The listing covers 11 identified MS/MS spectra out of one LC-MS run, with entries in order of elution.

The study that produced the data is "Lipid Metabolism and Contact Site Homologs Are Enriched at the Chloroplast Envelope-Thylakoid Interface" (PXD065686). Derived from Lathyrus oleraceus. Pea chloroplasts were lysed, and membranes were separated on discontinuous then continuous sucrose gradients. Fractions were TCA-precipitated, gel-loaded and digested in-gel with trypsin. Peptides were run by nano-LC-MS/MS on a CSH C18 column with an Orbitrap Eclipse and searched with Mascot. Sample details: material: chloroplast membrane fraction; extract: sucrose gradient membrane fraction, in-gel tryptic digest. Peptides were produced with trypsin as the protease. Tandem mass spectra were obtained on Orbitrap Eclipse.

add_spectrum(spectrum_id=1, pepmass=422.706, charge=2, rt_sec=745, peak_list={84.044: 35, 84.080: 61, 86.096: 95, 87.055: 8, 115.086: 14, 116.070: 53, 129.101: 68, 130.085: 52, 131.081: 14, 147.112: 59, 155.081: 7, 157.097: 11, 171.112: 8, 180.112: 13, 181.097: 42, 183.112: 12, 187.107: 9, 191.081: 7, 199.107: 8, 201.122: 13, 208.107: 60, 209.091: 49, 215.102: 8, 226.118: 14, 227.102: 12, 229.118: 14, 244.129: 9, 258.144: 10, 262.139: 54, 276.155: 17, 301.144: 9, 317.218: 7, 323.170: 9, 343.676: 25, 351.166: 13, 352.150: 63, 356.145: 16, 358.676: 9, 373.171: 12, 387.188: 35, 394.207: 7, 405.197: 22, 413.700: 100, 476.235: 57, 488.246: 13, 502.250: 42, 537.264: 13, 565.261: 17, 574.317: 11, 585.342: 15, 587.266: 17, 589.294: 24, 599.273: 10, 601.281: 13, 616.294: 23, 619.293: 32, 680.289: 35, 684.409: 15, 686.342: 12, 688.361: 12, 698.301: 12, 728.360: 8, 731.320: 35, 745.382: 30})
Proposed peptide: IDNPEEK [firm]
Backbone bonds with an ion: 6 of 6; From protein: lactoylglutathione lyase (KIW84_050742, A0A9D4WKA8); Taxon: Pisum sativum
Annotation:
147.112: y1
276.155: y2
405.197: y3
502.250: y4
616.294: y5
731.320: y6
229.118: b2
698.301: b6
129.101: y1-H2O
130.085: y1-NH3
258.144: y2-H2O
387.188: y3-H2O
599.273: y5-NH3
680.289: b6-H2O
201.122: a2
413.700: prec-H2O++
356.145: internal PEE
84.044: E-H2O immonium
84.080: K-NH3 immonium
86.096: L/I immonium
87.055: N immonium
Likely also present: VGNGAEAVK, charge 2, m/z 422.73; its peaks: b2 157.097, y3 317.218, y6 574.317, y7 688.361, y8 745.382

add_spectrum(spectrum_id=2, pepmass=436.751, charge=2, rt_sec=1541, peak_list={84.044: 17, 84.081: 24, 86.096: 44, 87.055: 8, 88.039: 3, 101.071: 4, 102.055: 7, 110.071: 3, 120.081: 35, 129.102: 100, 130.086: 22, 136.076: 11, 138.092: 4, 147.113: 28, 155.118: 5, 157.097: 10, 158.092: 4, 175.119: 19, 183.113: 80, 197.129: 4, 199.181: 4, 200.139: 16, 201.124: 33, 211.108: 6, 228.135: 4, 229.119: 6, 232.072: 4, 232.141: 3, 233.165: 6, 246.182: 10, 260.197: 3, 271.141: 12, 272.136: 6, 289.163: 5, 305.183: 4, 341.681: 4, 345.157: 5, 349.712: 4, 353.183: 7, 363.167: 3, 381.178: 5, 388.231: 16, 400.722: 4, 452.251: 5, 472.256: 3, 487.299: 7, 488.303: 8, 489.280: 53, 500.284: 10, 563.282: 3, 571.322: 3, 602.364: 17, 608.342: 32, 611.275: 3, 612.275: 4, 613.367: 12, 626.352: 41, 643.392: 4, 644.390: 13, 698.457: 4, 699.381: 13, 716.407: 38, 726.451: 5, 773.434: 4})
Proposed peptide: GVNLTVNR [firm]
Backbone bonds with an ion: 6 of 7; From protein: ABC transporter I member 6 (KIW84_070608, A0A9D4VGH4); Taxon: Pisum sativum
Annotation:
175.119: y1
289.163: y2
388.231: y3
489.280: y4
602.364: y5
716.407: y6
157.097: b2
271.141: b3
158.092: y1-NH3
272.136: y2-NH3
472.256: y4-NH3
699.381: y6-NH3
129.102: a2
86.096: L/I immonium
87.055: N immonium

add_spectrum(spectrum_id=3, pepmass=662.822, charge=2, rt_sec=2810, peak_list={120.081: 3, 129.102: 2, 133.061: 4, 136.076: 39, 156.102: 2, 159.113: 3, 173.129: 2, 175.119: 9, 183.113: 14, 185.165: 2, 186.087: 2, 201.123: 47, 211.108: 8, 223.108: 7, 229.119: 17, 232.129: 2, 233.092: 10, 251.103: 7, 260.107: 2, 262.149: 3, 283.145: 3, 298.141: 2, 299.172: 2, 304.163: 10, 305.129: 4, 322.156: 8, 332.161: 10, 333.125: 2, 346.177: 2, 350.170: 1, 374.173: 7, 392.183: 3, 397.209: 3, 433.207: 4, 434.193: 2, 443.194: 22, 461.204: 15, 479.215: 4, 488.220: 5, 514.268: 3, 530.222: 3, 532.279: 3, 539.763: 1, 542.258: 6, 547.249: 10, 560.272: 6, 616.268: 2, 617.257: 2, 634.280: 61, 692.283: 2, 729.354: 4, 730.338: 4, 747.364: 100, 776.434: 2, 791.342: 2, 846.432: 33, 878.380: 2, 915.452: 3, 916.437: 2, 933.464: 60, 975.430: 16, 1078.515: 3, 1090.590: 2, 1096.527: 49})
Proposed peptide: EVYSVLSNEER [firm]
Backbone bonds with an ion: 9 of 10; From protein: J domain-containing protein (KIW84_076178, A0A9D4VXD5); Taxon: Pisum sativum
Annotation:
175.119: y1
304.163: y2
433.207: y3
547.249: y4
634.280: y5
747.364: y6
846.432: y7
933.464: y8
1096.527: y9
229.119: b2
392.183: b3
479.215: b4
530.222: y4-NH3
616.268: y5-H2O
617.257: y5-NH3
729.354: y6-H2O
730.338: y6-NH3
915.452: y8-H2O
916.437: y8-NH3
1078.515: y9-H2O
539.763: y9-H2O++
211.108: b2-H2O
374.173: b3-H2O
461.204: b4-H2O
560.272: b5-H2O
201.123: a2
223.108: internal YS-CO
233.092: internal YS-H2O
251.103: internal YS
332.161: internal VYS-H2O
350.170: internal VYS
136.076: Y immonium

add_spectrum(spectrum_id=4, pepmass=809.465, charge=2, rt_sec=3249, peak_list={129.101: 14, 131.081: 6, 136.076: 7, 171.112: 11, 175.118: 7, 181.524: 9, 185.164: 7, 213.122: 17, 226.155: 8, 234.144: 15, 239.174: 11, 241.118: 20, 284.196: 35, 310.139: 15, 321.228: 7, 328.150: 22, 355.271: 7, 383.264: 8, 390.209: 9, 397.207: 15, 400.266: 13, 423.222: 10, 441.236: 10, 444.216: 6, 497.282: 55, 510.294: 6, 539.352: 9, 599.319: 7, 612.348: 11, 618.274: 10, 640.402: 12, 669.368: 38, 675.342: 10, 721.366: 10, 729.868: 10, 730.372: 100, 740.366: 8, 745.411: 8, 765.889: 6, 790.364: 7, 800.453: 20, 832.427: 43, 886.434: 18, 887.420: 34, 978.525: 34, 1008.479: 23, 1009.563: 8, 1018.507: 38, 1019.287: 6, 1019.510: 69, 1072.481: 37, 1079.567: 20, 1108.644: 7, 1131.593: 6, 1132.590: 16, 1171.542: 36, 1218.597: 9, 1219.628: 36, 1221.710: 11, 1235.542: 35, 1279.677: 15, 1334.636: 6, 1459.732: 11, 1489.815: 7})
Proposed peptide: KPLSITPGNTVLYSK [firm]
Backbone bonds with an ion: 10 of 14; From protein: 20 kDa chaperonin, chloroplastic (KIW84_040675, A0A9D4X7V9); Taxon: Pisum sativum
Annotation:
234.144: y2
397.207: y3
510.294: y4
441.236: y8++
978.525: y9
1079.567: y10
1279.677: y12
1489.815: y14
745.411: y14++
226.155: b2
539.352: b5
640.402: b6
1009.563: b10
1108.644: b11
1221.710: b12
129.101: y1-H2O
321.228: b3-H2O
800.453: prec-H2O++
136.076: Y immonium

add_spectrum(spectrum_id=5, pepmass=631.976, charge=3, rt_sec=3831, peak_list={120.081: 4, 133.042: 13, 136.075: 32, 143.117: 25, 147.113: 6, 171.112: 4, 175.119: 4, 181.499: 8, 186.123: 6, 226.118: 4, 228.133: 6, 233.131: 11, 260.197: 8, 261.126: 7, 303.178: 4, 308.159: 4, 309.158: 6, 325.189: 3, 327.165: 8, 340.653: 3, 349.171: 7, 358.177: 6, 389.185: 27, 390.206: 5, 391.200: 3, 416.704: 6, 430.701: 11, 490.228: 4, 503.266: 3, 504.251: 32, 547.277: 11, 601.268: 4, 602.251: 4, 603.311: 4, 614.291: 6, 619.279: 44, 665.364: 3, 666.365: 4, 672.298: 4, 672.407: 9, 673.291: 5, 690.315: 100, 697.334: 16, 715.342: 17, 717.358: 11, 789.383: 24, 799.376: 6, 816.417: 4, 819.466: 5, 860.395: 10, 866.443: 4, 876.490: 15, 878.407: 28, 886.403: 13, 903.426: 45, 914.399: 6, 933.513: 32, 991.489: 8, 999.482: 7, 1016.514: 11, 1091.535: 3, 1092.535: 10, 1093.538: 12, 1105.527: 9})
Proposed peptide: M(ox)IQPQTYLNVADNSGAR [firm]
Backbone bonds with an ion: 13 of 16; From protein: Large ribosomal subunit protein uL14c (rpl14, D5MAM6); Taxon: Pisum sativum
Annotation:
175.119: y1
303.178: y3
390.206: y4
504.251: y5
619.279: y6
690.315: y7
789.383: y8
903.426: y9
1016.514: y10
261.126: b2
389.185: b3
614.291: b5
715.342: b6
878.407: b7
991.489: b8
1105.527: b9
601.268: y6-H2O
602.251: y6-NH3
673.291: y7-NH3
886.403: y9-NH3
999.482: y10-NH3
325.189: b3-CH4SO
697.334: b6-H2O
860.395: b7-H2O
233.131: a2
226.118: internal QP
228.133: internal LN
309.158: internal PQT-H2O
327.165: internal PQT
490.228: internal PQTY
603.311: internal PQTYL
717.358: internal PQTYLN
136.075: Y immonium
Likely also present: GLC(cam)GGFNNAILK, charge 2, m/z 632.33; its peaks: y1 147.113, b2 171.112, y2 260.197, y6 672.407, y7 819.466, y8 876.490, y9 933.513, y10 1093.538

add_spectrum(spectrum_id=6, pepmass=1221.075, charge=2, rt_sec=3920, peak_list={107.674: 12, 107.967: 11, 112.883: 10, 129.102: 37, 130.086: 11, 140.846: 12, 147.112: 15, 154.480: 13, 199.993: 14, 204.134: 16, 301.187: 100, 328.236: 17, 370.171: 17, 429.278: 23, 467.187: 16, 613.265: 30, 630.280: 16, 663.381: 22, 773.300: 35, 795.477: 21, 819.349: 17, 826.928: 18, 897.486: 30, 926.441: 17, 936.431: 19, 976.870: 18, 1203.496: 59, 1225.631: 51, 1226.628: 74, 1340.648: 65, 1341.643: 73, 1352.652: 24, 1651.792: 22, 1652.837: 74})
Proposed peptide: GTGTANQC(cam)PTIDGGVDSFSFKPGK [good]
Backbone bonds with an ion: 9 of 23
Annotation:
147.112: y1
204.134: y2
301.187: y3
429.278: y4
663.381: y6
897.486: y8
1225.631: y12
1340.648: y13
630.280: b7
129.102: y1-H2O
130.086: y1-NH3
370.171: b5-H2O
613.265: b7-NH3
773.300: b8-NH3
1226.628: y12 13C
1341.643: y13 13C

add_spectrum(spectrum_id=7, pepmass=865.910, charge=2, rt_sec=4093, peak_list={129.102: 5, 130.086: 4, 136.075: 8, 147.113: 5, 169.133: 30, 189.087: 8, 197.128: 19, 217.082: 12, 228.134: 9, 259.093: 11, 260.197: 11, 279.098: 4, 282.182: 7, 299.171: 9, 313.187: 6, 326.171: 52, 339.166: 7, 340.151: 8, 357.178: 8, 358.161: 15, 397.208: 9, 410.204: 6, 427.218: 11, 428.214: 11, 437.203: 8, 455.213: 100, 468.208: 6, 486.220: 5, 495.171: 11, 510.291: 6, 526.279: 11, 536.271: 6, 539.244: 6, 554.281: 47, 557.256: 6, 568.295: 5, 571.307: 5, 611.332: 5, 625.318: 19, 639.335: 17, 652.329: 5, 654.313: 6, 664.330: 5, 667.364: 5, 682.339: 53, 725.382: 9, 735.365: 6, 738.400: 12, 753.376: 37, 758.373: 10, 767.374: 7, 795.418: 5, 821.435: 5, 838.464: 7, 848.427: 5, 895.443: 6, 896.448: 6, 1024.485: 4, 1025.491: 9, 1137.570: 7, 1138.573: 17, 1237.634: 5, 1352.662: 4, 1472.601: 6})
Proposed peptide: SEYDVLEKDYNDLK [good]
Backbone bonds with an ion: 8 of 13; From protein: MAR-binding filament-like protein 1-1 (KIW84_074473, A0A9D4ZZZ5); Taxon: Pisum sativum
Annotation:
147.113: y1
260.197: y2
652.329: y5
895.443: y7
1024.485: y8
1137.570: y9
217.082: b2
495.171: b4
129.102: y1-H2O
130.086: y1-NH3
189.087: a2
136.075: Y immonium
896.448: y7 13C

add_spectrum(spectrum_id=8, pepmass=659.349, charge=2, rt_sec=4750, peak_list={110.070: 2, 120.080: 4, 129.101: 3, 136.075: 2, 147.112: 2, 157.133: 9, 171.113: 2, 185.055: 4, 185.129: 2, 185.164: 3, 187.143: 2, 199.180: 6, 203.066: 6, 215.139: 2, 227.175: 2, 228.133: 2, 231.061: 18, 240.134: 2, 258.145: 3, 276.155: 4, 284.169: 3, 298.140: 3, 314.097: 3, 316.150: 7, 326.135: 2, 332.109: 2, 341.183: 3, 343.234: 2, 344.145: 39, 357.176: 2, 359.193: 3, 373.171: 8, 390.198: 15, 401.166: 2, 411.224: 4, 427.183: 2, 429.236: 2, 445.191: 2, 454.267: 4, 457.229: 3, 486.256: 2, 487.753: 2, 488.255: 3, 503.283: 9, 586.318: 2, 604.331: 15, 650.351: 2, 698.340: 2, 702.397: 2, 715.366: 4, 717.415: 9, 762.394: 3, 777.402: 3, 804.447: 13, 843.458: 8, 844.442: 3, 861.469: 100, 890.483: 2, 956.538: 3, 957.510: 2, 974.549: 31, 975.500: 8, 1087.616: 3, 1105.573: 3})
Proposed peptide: DDLIGSLTLNEK [firm]
Backbone bonds with an ion: 10 of 11; From protein: Outer plastidial membrane protein porin (POR1, P42054); Taxon: Pisum sativum
Annotation:
147.112: y1
276.155: y2
390.198: y3
503.283: y4
604.331: y5
717.415: y6
804.447: y7
861.469: y8
974.549: y9
231.061: b2
344.145: b3
457.229: b4
129.101: y1-H2O
258.145: y2-H2O
373.171: y3-NH3
486.256: y4-NH3
586.318: y5-H2O
843.458: y8-H2O
844.442: y8-NH3
956.538: y9-H2O
326.135: b3-H2O
203.066: a2
316.150: a3
429.236: a4
171.113: internal IG
187.143: internal LT-CO
199.180: internal LI-CO
215.139: internal LT
227.175: internal LI
228.133: internal LN
357.176: internal LNE
359.193: internal GSLT

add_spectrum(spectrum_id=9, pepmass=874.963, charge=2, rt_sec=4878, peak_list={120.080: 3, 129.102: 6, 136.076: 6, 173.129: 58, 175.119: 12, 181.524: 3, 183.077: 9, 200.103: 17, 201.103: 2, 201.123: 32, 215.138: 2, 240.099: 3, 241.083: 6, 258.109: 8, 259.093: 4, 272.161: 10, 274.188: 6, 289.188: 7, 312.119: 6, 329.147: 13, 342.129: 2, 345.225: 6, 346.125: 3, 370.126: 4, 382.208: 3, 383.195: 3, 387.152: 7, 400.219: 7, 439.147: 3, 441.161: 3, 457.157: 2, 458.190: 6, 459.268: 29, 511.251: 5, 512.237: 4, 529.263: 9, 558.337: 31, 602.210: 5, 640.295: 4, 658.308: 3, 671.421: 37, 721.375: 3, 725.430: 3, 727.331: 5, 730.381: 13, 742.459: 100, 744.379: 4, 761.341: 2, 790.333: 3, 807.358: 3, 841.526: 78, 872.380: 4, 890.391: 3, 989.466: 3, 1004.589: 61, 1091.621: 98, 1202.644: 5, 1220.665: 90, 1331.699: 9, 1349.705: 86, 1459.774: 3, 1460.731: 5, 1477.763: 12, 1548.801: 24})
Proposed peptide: TVAQEESYVALVNAVR [firm]
Backbone bonds with an ion: 14 of 15; From protein: Uncharacterized protein (KIW84_065625, A0A9D4WG32); Taxon: Pisum sativum
Annotation:
175.119: y1
274.188: y2
345.225: y3
459.268: y4
558.337: y5
671.421: y6
742.459: y7
841.526: y8
1004.589: y9
1091.621: y10
1220.665: y11
1349.705: y12
1477.763: y13
1548.801: y14
201.123: b2
272.161: b3
400.219: b4
529.263: b5
658.308: b6
725.430: y7-NH3
1202.644: y11-H2O
1331.699: y12-H2O
1460.731: y13-NH3
730.381: y13-H2O++
382.208: b4-H2O
383.195: b4-NH3
511.251: b5-H2O
512.237: b5-NH3
640.295: b6-H2O
727.331: b7-H2O
890.391: b8-H2O
989.466: b9-H2O
173.129: a2
200.103: internal AQ
240.099: internal QE-H2O
241.083: internal EE-H2O
258.109: internal QE
259.093: internal EE
329.147: internal AQE
346.125: internal EES
387.152: internal QEE
458.190: internal AQEE
136.076: Y immonium

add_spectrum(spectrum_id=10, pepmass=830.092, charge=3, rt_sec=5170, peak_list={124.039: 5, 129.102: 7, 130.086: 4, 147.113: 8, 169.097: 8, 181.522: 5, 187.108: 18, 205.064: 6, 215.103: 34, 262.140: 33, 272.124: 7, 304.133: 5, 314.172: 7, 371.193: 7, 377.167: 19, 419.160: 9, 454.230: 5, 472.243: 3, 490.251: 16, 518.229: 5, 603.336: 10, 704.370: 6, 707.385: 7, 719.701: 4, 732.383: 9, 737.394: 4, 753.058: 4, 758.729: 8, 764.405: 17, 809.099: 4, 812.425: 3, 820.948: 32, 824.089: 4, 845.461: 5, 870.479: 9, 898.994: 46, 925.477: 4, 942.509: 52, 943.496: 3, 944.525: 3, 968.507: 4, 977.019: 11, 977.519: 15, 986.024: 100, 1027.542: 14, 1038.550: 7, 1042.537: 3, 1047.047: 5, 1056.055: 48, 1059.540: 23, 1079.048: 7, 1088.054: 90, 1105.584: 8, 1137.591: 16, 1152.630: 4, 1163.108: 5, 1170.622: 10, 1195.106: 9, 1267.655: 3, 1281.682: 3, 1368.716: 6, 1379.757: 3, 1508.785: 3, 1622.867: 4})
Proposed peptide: VDVGM(ox)SSGVLNSRPEVLEIIDDK [firm]
Backbone bonds with an ion: 20 of 22; From protein: Glycosylated integral ER membrane protein (KIW84_021765, A0A9D5B5S7); Taxon: Pisum sativum
Annotation:
147.113: y1
262.140: y2
377.167: y3
490.251: y4
603.336: y5
732.383: y6
845.461: y7
944.525: y8
1170.622: y10
707.385: y12++
764.405: y13++
820.948: y14++
870.479: y15++
898.994: y16++
942.509: y17++
986.024: y18++
1059.540: y19++
1088.054: y20++
1137.591: y21++
758.729: y21+++
1195.106: y22++
215.103: b2
314.172: b3
371.193: b4
518.229: b5
129.102: y1-H2O
130.086: y1-NH3
472.243: y4-H2O
1622.867: y14-H2O
977.019: y18-H2O++
977.519: y18-NH3++
1027.542: y19-CH4SO++
1056.055: y20-CH4SO++
1079.048: y20-H2O++
1105.584: y21-CH4SO++
1163.108: y22-CH4SO++
454.230: b5-CH4SO
187.108: a2
824.089: prec-H2O+++
205.064: internal GM(ox)
272.124: internal DVG
304.133: internal VGM(ox)
419.160: internal DVGM(ox)

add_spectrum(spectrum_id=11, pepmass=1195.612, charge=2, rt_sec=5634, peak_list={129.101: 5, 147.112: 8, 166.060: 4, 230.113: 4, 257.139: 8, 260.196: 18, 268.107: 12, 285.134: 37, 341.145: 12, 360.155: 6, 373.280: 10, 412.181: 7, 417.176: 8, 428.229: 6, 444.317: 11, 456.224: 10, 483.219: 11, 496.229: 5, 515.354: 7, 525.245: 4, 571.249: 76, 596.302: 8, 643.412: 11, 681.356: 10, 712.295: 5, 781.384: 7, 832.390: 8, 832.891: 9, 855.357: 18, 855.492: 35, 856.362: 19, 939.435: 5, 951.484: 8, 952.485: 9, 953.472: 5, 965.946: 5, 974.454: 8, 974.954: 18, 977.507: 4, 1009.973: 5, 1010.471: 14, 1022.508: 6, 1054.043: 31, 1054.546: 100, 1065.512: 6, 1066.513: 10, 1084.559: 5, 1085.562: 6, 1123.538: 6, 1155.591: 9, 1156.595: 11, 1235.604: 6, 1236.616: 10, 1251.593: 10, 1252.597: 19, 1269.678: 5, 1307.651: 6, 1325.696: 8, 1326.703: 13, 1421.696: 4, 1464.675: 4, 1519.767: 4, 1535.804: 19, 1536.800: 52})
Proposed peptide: FHPGGPFDPLGLANDPDQAAILK [firm]
Backbone bonds with an ion: 12 of 22; From protein: Chlorophyll a-b binding protein, chloroplastic (KIW84_013191, A0A9D5GXR9); Taxon: Pisum sativum
Annotation:
147.112: y1
260.196: y2
373.280: y3
444.317: y4
515.354: y5
643.412: y6
855.492: y8
1084.559: y10
1155.591: y11
1325.696: y13
285.134: b2
496.229: b5
1065.512: b10
129.101: y1-H2O
257.139: a2
341.145: internal PDQ
360.155: internal PFD
412.181: internal PDQA
417.176: internal GPFD
456.224: internal PGGPF
483.219: internal PDQAA
571.249: internal PGGPFD
596.302: internal PDQAAI
1085.562: y10 13C
1156.595: y11 13C